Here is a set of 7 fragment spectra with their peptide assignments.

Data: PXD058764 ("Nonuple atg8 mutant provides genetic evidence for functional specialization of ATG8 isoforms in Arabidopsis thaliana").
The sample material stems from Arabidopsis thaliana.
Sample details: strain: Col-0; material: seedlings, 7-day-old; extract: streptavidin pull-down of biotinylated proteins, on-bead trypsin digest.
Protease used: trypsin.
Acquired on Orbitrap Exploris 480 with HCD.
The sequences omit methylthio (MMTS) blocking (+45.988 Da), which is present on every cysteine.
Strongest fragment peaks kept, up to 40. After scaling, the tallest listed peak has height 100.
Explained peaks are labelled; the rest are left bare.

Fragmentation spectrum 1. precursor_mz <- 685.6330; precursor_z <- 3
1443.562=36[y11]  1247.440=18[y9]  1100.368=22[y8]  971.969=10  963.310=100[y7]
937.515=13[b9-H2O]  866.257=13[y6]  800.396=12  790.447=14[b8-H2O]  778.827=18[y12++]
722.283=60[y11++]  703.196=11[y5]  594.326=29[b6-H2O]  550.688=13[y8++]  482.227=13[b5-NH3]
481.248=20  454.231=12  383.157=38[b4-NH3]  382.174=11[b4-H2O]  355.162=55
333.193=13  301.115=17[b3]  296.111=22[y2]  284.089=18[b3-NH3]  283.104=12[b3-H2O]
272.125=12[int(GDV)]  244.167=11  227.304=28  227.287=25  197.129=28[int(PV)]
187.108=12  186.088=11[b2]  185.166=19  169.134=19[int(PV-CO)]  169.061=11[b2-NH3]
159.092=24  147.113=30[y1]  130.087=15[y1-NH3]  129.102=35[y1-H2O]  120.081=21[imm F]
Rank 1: QGDVVLPVFHPYCEECK [high]
Modified residues: only the fixed ones
Calculated mass: 2053.8770 Da

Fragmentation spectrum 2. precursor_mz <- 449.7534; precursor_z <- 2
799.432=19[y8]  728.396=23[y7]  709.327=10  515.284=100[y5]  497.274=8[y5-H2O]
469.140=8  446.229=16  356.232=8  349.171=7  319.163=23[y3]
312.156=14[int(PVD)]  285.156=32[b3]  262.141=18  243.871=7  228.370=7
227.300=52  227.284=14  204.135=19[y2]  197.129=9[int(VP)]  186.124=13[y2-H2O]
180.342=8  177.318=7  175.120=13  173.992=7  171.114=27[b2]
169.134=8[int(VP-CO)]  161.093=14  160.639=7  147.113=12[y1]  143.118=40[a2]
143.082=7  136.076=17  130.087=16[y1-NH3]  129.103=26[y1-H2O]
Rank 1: VANVPVDGK [high]
Modified residues: none
Calculated mass: 897.4920 Da

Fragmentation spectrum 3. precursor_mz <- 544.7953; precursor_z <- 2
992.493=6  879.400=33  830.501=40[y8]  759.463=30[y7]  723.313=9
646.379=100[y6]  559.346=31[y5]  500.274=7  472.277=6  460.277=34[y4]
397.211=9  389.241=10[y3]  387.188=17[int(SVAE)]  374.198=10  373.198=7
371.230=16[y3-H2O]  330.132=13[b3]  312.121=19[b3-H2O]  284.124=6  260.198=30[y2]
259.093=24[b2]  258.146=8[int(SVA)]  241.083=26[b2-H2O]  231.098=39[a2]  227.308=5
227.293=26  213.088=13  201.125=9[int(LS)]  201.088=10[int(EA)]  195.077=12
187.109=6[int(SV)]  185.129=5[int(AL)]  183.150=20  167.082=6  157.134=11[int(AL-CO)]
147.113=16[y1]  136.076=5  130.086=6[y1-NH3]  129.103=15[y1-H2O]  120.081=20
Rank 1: EEALSVAELK [high]
Modified residues: none
Calculated mass: 1087.5761 Da

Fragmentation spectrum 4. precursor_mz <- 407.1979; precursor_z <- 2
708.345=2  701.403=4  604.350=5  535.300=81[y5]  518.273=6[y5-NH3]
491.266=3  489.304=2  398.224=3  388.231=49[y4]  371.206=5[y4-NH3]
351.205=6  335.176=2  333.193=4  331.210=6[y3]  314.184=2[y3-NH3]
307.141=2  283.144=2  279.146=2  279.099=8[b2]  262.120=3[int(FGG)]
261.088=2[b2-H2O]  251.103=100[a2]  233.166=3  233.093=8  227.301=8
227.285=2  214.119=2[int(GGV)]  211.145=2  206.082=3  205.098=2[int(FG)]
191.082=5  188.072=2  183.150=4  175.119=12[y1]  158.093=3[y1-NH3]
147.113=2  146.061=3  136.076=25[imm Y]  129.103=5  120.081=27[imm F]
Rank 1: DYFGGVR [fairly high]
Modified residues: none
Calculated mass: 812.3817 Da

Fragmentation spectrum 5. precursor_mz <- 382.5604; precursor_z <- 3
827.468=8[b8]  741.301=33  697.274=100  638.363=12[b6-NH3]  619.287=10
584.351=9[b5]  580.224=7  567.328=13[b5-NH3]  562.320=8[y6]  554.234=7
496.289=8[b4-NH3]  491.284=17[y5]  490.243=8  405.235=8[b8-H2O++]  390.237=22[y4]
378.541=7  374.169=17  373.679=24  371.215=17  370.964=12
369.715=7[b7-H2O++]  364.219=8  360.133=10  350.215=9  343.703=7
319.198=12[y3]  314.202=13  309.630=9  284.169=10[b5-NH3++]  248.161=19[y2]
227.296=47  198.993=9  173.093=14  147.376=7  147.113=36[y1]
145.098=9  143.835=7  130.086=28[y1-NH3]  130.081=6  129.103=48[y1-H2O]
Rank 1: KRVEAATAATK [high]
Modified residues: none
Calculated mass: 1144.6564 Da

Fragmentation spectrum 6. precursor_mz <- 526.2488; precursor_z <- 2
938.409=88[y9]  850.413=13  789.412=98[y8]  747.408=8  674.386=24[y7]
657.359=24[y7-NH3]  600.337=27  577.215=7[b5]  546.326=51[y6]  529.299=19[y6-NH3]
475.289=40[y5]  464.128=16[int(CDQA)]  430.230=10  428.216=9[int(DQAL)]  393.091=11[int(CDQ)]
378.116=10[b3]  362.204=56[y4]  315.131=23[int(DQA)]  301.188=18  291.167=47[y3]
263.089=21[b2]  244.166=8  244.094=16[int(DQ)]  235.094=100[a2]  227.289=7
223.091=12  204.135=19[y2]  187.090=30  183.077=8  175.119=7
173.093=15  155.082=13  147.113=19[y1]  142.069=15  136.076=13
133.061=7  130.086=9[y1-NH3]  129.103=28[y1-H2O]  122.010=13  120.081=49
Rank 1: LCDQALASGK [high]
Modified residues: only the fixed ones
Calculated mass: 1050.4838 Da

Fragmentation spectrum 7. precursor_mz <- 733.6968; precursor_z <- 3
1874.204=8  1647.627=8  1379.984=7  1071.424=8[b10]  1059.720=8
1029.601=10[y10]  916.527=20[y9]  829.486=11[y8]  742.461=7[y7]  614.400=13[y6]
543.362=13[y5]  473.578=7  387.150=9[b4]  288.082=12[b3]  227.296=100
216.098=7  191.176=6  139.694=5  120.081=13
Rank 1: DGDVEDDDPLVLSSQALAALR [fairly high]
Modified residues: none
Calculated mass: 2198.0703 Da